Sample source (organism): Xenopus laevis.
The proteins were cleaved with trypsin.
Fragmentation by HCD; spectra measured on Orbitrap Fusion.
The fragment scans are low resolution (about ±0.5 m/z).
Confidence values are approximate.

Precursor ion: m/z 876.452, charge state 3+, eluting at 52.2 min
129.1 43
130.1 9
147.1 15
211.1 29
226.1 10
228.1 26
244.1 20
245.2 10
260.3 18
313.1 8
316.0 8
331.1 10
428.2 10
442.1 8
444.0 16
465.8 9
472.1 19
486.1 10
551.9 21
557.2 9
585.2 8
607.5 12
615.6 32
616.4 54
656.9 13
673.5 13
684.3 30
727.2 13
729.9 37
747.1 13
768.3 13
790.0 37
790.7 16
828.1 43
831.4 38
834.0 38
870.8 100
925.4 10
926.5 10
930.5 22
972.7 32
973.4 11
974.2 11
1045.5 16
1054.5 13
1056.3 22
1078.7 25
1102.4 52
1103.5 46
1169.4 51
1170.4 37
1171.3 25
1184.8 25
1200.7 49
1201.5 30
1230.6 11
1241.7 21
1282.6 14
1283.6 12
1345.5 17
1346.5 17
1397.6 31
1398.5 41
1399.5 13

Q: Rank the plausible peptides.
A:
1) ARPFPDGLAEDIDKGDVSARQELK [99%]

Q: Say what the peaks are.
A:
| m/z | ion |
|---|---|
| 147.1 | y1 +K |
| 260.3 | y2 +L |
| 831.4 | y7 |
| 930.5 | y8 +V |
| 465.8 | y8^2+ |
| 1045.5 | y9 +D |
| 1102.4 | y10 +G |
| 551.9 | y10^2+ |
| 1230.6 | y11 +K |
| 1345.5 | y12 +D |
| 729.9 | y13^2+ +I |
| 972.7 | y18^2+ |
| 1078.7 | y20^2+ +PD |
| 1200.7 | y22^2+ +PF |
| 228.1 | b2 +AR |
| 472.1 | b4 +PF |
| 684.3 | b6 +PD |
| 925.4 | b9 +GLA |
| 1054.5 | b10 +E |
| 1169.4 | b11 +D |
| 585.2 | b11^2+ |
| 1282.6 | b12 +I |
| 1397.6 | b13 +D |
| 1056.3 | b20^2+ |
| 747.1 | b21^3+ +Q |
| 1184.8 | b22^2+ +E |
| 790.0 | b22^3+ |
| 828.1 | b23^3+ +L |
| 211.1 | b2-17 |
| 673.5 | y12^2+ or y5 |
| 1103.5 | y10 M+1 |
| 1170.4 | b11 M+1 |
| 1283.6 | b12 M+1 |
| 1346.5 | y12 M+1 |

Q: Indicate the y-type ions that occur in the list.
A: y1, y2, y7, y8, y9, y10, y11, y12, y13, y18, y20 and y22.